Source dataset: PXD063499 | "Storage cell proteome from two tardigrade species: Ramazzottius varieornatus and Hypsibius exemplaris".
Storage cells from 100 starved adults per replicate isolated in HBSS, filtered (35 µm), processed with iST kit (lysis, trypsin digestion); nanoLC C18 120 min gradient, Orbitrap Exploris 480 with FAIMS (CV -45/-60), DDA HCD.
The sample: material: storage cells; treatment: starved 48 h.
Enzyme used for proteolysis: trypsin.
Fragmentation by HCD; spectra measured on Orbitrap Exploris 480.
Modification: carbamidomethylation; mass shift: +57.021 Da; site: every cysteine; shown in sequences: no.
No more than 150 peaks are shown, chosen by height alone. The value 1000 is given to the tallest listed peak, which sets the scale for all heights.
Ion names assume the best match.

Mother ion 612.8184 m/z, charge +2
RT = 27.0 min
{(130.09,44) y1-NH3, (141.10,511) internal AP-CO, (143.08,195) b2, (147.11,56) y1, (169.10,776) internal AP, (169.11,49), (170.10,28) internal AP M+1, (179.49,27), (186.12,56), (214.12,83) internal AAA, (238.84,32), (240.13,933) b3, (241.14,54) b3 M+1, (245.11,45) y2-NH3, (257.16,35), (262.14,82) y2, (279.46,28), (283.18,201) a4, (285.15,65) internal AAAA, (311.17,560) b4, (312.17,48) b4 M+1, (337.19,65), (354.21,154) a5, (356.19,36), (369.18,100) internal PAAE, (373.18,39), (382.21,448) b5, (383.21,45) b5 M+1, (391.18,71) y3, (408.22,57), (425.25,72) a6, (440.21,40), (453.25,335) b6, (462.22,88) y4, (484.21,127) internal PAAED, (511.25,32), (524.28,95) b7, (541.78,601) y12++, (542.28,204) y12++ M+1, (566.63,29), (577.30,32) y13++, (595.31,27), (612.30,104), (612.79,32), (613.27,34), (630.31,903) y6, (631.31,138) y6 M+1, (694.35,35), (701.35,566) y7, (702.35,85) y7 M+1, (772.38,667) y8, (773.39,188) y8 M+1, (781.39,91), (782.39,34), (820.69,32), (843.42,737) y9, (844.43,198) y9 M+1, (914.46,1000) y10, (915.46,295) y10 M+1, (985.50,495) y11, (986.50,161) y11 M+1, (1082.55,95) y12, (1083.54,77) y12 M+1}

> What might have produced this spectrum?
AAPAAAAAPAAEDK
Conf.: fairly confident, 90%
Could also be: none

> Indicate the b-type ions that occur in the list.
b2, b3, b4, b5, b6 and b7.

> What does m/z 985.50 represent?
Ion y11 is the peak at m/z 985.50: the last 11 residues (AAAAAPAAEDK), charge 1+.